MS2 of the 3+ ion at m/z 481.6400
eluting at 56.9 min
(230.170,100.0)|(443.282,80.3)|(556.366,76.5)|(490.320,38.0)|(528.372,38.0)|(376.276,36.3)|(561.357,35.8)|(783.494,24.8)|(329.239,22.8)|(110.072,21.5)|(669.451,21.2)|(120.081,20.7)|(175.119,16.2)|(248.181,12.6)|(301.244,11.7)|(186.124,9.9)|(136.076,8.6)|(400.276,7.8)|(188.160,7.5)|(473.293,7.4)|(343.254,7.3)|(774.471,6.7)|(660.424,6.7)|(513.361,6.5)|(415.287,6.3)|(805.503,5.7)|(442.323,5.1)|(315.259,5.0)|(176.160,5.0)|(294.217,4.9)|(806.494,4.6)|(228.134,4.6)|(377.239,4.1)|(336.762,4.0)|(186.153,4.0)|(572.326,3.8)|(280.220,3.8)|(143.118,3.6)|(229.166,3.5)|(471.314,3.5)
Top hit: (tmt)-VNIINVANK(tmt)
Estimated confidence: 90%
Mods: a TMT 6/10/11-plex tag on the N-terminus and a TMT 6/10/11-plex tag on K9
Theoretical neutral mass: 1441.9022 Da
Precursor mass error: -2.8 ppm
Intensity explained: 74%
Bonds covered: 8 of 8
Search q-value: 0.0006
From protein: Eukaryotic translation initiation factor 2A (Eif2a, Q8BJW6)
Protein positions: 59-67
Species: Mus musculus
Stretches of unproven order: none
Fragment annotation:
internal-NI: 228.134
intact tag: 230.170
a1: 301.244
b1: 329.239
y1: 376.276
a2: 415.287
b2: 443.282
y2-NH3: 473.293
y2: 490.320
a3: 528.372
b3: 556.366
y3: 561.357
y4: 660.424
b4: 669.451
y5: 774.471
b5: 783.494

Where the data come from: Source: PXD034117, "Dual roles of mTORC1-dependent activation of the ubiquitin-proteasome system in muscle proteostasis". Sample origin: Mus musculus. Conditions of this sample: material: skeletal muscle. Proteins were cut into peptides with trypsin. Instrument = Q Exactive HF.